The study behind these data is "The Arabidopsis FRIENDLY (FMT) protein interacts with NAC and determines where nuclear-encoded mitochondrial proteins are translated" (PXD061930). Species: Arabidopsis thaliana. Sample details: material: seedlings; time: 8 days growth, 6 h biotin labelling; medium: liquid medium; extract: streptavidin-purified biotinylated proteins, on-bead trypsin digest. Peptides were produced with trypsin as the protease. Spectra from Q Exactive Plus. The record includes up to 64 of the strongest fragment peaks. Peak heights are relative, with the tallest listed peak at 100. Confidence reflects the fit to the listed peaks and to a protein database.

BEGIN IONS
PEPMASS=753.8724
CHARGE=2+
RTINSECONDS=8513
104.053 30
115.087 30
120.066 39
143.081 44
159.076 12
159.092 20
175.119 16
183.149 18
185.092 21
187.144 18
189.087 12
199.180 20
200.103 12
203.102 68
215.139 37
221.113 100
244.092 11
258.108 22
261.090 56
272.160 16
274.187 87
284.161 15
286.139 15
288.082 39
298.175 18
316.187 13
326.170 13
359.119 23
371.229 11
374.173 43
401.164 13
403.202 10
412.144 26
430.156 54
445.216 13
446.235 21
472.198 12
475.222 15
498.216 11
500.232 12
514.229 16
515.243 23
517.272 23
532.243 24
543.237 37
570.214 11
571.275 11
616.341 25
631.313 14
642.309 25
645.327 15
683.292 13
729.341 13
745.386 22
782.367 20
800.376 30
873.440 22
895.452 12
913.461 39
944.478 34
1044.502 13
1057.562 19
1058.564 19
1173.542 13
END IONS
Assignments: y1 +T = 120.066; y2 +T = 221.113; b2 +AA = 143.081; b3 +D = 258.108; b5 +GD = 430.156; b6 +I = 543.237; b7 +V = 642.309; b8 +S = 729.341; b9 +A = 800.376; b10 +I = 913.461; b11 +M = 1044.502; b12 +E = 1173.542; y2-H2O = 203.102; y3-H2O = 316.187; b5-H2O = 412.144; b9-H2O = 782.367; b10-H2O = 895.452; a2 = 115.087; a6 = 515.243; int. SA = 159.076; int. LT-CO = 187.144; int. LT = 215.139; int. ADG = 244.092; int. ME = 261.090; int. SAI = 272.160; int. GDI = 286.139; int. DGD = 288.082; int. ADGD = 359.119; int. IVSA = 371.229; int. IME = 374.173; int. DGDI = 401.164; int. SAIM = 403.202; int. MELT = 475.222; immonium M = 104.053
Putative peptide: AADGDIVSAIMELTT
Match confidence: 0.99
Measured neutral mass: 1505.730 Da
Residues whose order the peaks leave open: G4-D5
Likely also present: STLTDSLVAAAGIIAQEVAGDVR (3+), giving y1 = 175.119; b2 = 189.087; y2 = 274.187; y4 = 446.235; y5 = 517.272; y6 = 616.341; y7 = 745.386; y8 = 873.440; y9 = 944.478; y10 = 1057.562